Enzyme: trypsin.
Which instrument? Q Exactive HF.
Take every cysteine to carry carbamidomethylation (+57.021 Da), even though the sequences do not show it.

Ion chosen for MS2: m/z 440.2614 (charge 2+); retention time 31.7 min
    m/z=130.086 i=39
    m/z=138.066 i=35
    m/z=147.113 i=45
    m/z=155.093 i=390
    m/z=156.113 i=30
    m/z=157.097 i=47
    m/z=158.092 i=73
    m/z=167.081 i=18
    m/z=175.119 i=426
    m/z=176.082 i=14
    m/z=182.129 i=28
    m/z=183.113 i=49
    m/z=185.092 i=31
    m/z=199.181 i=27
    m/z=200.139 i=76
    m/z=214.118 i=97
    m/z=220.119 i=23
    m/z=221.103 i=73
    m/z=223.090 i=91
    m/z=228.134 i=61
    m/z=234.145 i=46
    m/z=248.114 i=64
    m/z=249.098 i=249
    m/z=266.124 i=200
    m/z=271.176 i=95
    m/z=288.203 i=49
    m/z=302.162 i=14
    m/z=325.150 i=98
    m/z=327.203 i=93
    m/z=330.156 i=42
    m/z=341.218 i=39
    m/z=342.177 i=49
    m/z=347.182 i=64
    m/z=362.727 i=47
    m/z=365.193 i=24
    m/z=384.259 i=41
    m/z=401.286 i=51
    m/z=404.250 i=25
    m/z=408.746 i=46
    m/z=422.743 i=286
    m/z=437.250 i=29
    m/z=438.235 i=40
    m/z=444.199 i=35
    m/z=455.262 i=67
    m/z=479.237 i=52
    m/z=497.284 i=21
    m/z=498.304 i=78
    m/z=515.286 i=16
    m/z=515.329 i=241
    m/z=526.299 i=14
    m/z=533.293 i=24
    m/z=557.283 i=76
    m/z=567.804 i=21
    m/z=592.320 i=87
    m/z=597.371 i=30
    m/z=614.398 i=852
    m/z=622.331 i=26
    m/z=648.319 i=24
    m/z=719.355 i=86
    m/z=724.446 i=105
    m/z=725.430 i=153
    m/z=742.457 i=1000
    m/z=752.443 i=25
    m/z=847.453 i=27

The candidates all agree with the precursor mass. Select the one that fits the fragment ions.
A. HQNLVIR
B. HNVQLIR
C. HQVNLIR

(C)
Looking at matched b and y ions, we get 6 for A, 6 for B and 10 for C.

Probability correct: 99%
Peaks accounted for:
y1 175.119
y2 288.203
y3 401.286
y4 515.329
y5 614.398
y6 742.457
b2 266.124
b3 365.193
b4 479.237
b5 592.320
y1-NH3 158.092
y2-NH3 271.176
y3-NH3 384.259
y4-NH3 498.304
y5-NH3 597.371
y6-NH3 725.430
b2-H2O 248.114
b2-NH3 249.098
b3-H2O 347.182
internal QV-CO 200.139
internal VN 214.118
internal QV 228.134
internal VNL 327.203
internal NLI 341.218
internal QVN 342.177
internal QVNL 455.262